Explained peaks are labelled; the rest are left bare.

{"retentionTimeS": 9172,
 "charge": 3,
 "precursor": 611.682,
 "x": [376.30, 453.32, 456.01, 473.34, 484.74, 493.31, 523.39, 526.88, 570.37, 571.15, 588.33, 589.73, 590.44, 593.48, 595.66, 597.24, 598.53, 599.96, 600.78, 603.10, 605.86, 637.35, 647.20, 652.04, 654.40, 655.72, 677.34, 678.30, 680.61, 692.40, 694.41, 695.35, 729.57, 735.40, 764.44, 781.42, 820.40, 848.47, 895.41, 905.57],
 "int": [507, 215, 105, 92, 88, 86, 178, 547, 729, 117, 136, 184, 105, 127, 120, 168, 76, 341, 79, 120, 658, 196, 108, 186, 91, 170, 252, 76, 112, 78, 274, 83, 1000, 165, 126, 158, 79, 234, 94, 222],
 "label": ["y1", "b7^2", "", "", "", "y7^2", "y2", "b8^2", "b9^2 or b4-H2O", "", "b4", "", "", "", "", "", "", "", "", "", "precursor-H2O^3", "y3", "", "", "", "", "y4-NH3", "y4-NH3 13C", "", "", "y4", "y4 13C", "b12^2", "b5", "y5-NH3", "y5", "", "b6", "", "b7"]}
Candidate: (+229.16)-GSTIFLGFSGNFK(+229.16)
Estimated probability: 99%
Competing matches: nothing close
Theoretical neutral mass: 1832.0238 Da; Matched intensity: 69%; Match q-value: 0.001

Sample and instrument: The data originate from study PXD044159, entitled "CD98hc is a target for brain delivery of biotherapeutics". The sample derives from Homo sapiens. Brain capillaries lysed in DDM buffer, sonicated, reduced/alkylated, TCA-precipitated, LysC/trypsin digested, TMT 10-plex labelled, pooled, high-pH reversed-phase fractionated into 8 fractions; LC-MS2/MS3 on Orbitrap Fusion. Digestion enzyme: trypsin. Recorded with CID fragmentation (instrument: Orbitrap Fusion). Expect fragment mass errors of up to 0.5 m/z.